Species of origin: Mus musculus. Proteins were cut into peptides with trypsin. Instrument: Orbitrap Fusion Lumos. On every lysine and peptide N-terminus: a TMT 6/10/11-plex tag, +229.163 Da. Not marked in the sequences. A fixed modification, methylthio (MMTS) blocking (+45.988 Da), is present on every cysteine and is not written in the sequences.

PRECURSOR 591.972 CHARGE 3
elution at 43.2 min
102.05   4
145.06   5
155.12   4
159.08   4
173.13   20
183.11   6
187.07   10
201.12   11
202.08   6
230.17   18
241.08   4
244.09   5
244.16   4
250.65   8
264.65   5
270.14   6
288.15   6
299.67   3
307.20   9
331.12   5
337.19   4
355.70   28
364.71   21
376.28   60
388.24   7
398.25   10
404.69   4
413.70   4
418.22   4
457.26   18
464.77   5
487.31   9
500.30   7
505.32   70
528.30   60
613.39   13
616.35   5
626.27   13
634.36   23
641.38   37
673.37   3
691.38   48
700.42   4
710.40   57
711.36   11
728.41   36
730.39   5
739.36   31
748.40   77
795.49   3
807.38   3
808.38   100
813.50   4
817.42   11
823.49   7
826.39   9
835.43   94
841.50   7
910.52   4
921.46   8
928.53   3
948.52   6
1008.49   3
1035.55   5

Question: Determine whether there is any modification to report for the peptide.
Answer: Yes. On the peptide: phosphorylation on S3.

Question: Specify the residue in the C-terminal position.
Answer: Lysine (K)

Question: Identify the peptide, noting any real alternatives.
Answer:
- SAS(ph)ALSISGGEEK | probable, 95%

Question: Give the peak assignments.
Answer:
- 102.05: imm(E)
- 145.06: int SG
- 159.08: int GE-CO
- 173.13: int LS-CO
- 183.11: int LS-H2O
- 187.07: int GE
- 201.12: int LS
- 202.08: int SGG
- 230.17: intact tag
- 244.09: int GGE
- 244.16: y2-H2O²⁺
- 270.14: int SIS-H2O
- 288.15: int SIS
- 331.12: int SGGE
- 337.19: y4-H2O²⁺
- 376.28: y1
- 388.24: b2
- 418.22: y6²⁺
- 457.26: b3-H3PO4
- 487.31: y2-H2O
- 505.32: y2
- 528.30: b4-H3PO4
- 616.35: y3-H2O
- 626.27: b4
- 634.36: y3
- 641.38: b5-H3PO4
- 673.37: y4-H2O
- 691.38: y4
- 711.36: a5
- 728.41: b6-H3PO4
- 730.39: y5-H2O
- 739.36: b5
- 748.40: y5
- 808.38: b6-H2O
- 817.42: y6-H2O
- 826.39: b6
- 835.43: y6
- 841.50: b7-H3PO4
- 921.46: b7-H2O
- 928.53: b8-H3PO4
- 948.52: y7
- 1008.49: b8-H2O
- 1035.55: y8

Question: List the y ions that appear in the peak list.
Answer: y1, y2, y3, y4, y5, y6, y7 and y8.

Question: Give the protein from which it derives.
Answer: Nebulin (Neb, A0A571BF58), residues 7392 to 7404 (other genes whose proteins hold it: 1).